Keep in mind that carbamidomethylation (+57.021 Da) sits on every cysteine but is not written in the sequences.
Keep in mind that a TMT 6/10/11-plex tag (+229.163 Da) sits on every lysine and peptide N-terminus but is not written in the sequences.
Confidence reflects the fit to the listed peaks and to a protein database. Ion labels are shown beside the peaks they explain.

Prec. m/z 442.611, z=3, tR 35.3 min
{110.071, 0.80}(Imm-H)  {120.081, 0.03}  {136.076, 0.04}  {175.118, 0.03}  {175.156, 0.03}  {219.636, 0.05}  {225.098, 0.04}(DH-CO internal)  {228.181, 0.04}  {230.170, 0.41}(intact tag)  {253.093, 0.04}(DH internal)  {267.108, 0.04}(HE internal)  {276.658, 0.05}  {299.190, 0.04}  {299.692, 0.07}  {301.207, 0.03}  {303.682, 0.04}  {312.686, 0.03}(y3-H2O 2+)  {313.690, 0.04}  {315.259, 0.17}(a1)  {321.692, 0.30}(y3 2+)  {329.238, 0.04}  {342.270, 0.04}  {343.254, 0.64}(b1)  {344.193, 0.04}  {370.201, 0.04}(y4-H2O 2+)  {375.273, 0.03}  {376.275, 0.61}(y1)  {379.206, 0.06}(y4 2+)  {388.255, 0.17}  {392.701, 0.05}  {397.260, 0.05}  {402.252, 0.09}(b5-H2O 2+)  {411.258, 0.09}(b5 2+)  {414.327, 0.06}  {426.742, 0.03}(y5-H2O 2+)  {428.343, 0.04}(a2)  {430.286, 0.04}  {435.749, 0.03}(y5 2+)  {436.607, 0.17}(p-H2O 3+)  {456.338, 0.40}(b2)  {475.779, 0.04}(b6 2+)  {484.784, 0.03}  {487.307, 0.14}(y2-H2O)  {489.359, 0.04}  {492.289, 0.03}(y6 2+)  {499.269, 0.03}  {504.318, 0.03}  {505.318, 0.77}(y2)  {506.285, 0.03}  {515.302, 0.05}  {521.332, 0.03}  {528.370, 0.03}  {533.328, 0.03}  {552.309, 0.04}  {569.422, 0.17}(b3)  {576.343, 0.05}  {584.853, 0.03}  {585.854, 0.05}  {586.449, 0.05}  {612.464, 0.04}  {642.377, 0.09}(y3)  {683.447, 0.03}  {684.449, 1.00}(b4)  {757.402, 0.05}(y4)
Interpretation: IILDHEK (99%)
Theoretical neutral mass: 1324.8120 Da; Explained intensity: 80%; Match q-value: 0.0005; Order not fixed by the main ion series: none

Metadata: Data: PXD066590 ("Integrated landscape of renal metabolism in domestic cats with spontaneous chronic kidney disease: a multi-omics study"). Source species: Felis catus. Conditions of this sample: material: kidney medulla. Enzyme: trypsin. Tandem mass spectra were obtained on Orbitrap Fusion Lumos.